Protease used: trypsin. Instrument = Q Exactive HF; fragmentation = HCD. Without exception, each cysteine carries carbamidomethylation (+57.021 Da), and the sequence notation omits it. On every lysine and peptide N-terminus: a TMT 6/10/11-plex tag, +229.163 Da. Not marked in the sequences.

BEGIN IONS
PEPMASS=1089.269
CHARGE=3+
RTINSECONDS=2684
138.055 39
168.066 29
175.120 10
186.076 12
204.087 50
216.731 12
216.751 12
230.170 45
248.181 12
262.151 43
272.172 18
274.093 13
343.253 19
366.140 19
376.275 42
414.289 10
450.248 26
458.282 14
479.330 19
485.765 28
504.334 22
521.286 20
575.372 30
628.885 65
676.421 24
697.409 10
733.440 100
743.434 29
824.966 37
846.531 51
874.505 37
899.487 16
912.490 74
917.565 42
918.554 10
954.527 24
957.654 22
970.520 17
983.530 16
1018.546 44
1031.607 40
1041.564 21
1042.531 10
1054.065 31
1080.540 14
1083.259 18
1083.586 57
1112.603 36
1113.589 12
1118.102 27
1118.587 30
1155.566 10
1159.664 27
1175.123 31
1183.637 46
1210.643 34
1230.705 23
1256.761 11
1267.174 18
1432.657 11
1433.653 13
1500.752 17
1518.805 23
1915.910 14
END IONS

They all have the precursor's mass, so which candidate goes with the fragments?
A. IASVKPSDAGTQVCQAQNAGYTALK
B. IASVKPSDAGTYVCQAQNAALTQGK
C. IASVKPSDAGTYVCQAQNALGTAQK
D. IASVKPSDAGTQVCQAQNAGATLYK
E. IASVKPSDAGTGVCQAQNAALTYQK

C, IASVKPSDAGTYVCQAQNALGTAQK.

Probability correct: 0.99
Peak assignments:
ion	m/z
y1	376.275
y2	504.334
y3	575.372
y4	676.421
y5	733.440
y6	846.531
y7	917.565
y8	1031.607
y9	1159.664
y10	1230.705
y12	1518.805
b1	343.253
b2	414.289
b5	957.654
b5^2	479.330
b8	1256.761
b8^2	628.885
b11^2	743.434
b12^2	824.966
b13^2	874.505
b14^2	954.527
b15^2	1018.546
b16^2	1054.065
b17^2	1118.102
b18^2	1175.123
b19^2	1210.643
b20^2	1267.174
y12-H2O	1500.752
precursor-H2O^3	1083.259
precursor-NH3^3	1083.586
cleaved tag	230.170